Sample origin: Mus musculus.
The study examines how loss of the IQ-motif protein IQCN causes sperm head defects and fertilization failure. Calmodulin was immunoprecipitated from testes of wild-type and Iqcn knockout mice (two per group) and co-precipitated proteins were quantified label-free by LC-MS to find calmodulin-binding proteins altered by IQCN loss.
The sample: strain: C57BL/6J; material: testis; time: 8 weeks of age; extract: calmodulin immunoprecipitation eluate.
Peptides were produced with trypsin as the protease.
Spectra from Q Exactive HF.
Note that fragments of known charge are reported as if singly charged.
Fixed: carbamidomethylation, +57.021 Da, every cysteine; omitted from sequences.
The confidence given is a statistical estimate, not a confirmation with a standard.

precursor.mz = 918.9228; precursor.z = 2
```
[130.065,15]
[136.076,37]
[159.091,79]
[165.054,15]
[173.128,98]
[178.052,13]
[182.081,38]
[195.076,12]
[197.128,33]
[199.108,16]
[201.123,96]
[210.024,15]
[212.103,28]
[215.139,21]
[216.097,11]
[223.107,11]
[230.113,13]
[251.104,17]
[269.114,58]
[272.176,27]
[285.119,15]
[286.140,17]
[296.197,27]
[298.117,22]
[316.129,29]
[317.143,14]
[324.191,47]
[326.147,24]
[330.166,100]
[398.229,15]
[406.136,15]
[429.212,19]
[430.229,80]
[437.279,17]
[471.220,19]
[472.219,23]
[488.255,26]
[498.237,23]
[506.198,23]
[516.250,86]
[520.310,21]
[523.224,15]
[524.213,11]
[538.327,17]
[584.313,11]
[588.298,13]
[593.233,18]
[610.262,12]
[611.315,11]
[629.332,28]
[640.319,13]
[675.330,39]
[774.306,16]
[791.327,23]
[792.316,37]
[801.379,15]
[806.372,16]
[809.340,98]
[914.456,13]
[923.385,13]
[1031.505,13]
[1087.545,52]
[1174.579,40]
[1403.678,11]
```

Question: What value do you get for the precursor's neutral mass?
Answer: 1835.831 Da, the result of (m/z minus 1.00728) times 2.

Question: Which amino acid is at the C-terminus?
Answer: Tyrosine [Y].

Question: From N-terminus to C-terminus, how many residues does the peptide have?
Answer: Length: 17 residues.

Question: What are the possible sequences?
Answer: SLEWIGDINPNNGGTSY (prob. 0.99)

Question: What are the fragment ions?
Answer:
m/z 136.076: Imm-Y
m/z 159.091: Imm-W
m/z 173.128: a2
m/z 182.081: y1
m/z 201.123: b2
m/z 212.103: int NP
m/z 216.097: int GGT
m/z 251.104: y2-H2O
m/z 269.114: y2
m/z 286.140: int IGD
m/z 298.117: int EW-H2O
m/z 316.129: int EW
m/z 326.147: int NPN
m/z 330.166: b3
m/z 429.212: int LEW
m/z 472.219: int WIGD
m/z 498.237: b4-H2O
m/z 516.250: b4
m/z 611.315: b5-H2O
m/z 629.332: b5
m/z 791.327: y8-H2O
m/z 792.316: y8-NH3
m/z 801.379: b7
m/z 809.340: y8
m/z 914.456: b8
m/z 923.385: y9

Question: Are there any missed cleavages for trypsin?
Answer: Count: 0.

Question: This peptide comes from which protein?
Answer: Ig heavy chain V region AC38 205.12 (P06330), residues 44 to 60 (not unique: other genes encoding it, 6).

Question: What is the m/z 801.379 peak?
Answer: m/z 801.379 is b7: the first 7 residues (SLEWIGD), charge 1+.

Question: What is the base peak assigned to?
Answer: It is b3 at m/z 330.166: the first 3 residues (SLE), charge 1+.